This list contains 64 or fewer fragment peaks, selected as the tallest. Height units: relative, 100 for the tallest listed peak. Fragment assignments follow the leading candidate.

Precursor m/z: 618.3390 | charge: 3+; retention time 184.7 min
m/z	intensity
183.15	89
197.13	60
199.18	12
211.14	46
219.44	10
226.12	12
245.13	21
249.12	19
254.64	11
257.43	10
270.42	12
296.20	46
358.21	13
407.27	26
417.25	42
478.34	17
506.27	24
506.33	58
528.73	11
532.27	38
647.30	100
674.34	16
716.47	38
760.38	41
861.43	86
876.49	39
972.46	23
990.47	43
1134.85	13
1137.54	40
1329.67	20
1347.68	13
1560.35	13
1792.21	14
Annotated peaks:
183.15 → a2
197.13 → int(PV)
211.14 → b2
296.20 → int(PVV)
358.21 → int(PLF)
407.27 → b4
417.25 → y3
478.34 → a5
506.33 → b5
532.27 → y4
647.30 → y5
674.34 → y11++
716.47 → b7
760.38 → y6
861.43 → y7
972.46 → y8-H2O
990.47 → y8
1137.54 → y9
1329.67 → y11-H2O
1347.68 → y11
Plausible peptides:
1. PIPVVPLFETIDDLER, 0.99
Error: -1.6 ppm
Share of listed intensity explained: 79%
Cleavages seen: 10 of 15
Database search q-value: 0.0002
Protein: Phosphoenolpyruvate carboxylase (ppc, Q8KBZ2)
Residues: 515-530
Organism: Chlorobaculum tepidum
Termini: one end was not made by the enzyme
Order not fixed by the main ion series: P1-I2, P3-V4, P6-L7, L14-R16

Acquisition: Sample species: Chlorobaculum tepidum TLS. Conditions of this sample: material: whole cell lysate; time: 40 hours post incubation. Protease used: trypsin. Which fragmentation method? HCD.